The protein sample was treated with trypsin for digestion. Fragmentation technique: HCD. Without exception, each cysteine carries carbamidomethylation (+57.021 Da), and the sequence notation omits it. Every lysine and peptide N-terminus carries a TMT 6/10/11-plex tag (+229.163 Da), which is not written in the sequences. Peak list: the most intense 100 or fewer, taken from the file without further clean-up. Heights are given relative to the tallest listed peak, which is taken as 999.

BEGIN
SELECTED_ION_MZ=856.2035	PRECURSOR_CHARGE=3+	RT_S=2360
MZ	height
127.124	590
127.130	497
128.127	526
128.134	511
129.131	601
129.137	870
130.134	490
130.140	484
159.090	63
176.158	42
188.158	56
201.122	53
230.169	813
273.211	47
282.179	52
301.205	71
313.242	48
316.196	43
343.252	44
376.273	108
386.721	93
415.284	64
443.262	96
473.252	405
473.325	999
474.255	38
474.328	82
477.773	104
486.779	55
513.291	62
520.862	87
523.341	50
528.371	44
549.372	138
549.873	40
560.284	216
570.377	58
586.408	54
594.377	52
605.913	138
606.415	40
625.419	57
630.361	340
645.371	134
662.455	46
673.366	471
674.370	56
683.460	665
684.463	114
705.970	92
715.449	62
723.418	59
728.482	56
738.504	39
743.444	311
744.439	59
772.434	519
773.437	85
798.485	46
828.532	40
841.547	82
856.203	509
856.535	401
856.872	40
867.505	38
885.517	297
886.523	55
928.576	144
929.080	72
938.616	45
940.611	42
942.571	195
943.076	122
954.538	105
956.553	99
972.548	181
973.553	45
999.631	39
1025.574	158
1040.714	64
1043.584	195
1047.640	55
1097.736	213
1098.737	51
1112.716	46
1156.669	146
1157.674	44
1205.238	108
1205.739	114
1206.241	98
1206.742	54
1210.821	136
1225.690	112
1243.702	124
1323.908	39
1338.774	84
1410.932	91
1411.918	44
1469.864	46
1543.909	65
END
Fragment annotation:
| m/z | ion |
|---|---|
| 376.273 | y1 +K |
| 473.325 | y2 +P |
| 586.408 | y3 +L |
| 683.460 | y4 +P |
| 1040.714 | y5 +K |
| 520.862 | y5²⁺ |
| 1097.736 | y6 +G |
| 549.372 | y6²⁺ |
| 1210.821 | y7 +L |
| 605.913 | y7²⁺ |
| 1323.908 | y8 +I |
| 662.455 | y8²⁺ |
| 1410.932 | y9 +S |
| 705.970 | y9²⁺ |
| 841.547 | y12²⁺ +SAI |
| 301.205 | b1 +A |
| 473.252 | b3 +GD |
| 560.284 | b4 +S |
| 673.366 | b5 +I |
| 772.434 | b6 +V |
| 885.517 | b7 +L |
| 972.548 | b8 +S |
| 1043.584 | b9 +A |
| 1156.669 | b10 +I |
| 1243.702 | b11 +S |
| 1469.864 | b13 +IL |
| 942.571 | b15²⁺ +GK |
| 1047.640 | b17²⁺ +PL |
| 938.616 | y14-H2O²⁺ |
| 867.505 | b7-H2O |
| 954.538 | b8-H2O |
| 1025.574 | b9-H2O |
| 1225.690 | b11-H2O |
| 1338.774 | b12-H2O |
| 273.211 | a1 |
| 645.371 | a5 |
| 744.439 | a6 |
| 856.203 | precursor³⁺ |
| 201.122 | int. SI |
| 415.284 | int. GK |
| 625.419 | int. LGKP |
| 230.169 | cleaved tag |
| 127.124 | tag reporter |
| 127.130 | tag reporter |
| 128.127 | tag reporter |
| 128.134 | tag reporter |
| 129.131 | tag reporter |
| 129.137 | tag reporter |
| 130.134 | tag reporter |
| 130.140 | tag reporter |
| 474.255 | b3 iso1 |
| 474.328 | y2 iso1 |
| 549.873 | y6²⁺ iso1 |
| 606.415 | y7²⁺ iso1 |
| 674.370 | b5 iso1 |
| 684.463 | y4 iso1 |
| 773.437 | b6 iso1 |
| 856.535 | precursor³⁺ iso1 |
| 856.872 | precursor³⁺ iso2 |
| 886.523 | b7 iso1 |
| 943.076 | b15²⁺ iso1 |
| 973.553 | b8 iso1 |
| 1098.737 | y6 iso1 |
| 1157.674 | b10 iso1 |
Peptide call: AGDSIVLSAISILGKPLPK [very strong]
Modified residues: only the fixed ones
Monoisotopic mass: 2565.6078 Da
Error: -7.4 ppm
Explained intensity: 83%
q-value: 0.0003
Measured neutral mass: 2565.589 Da
Residues whose order the peaks leave open: G2-D3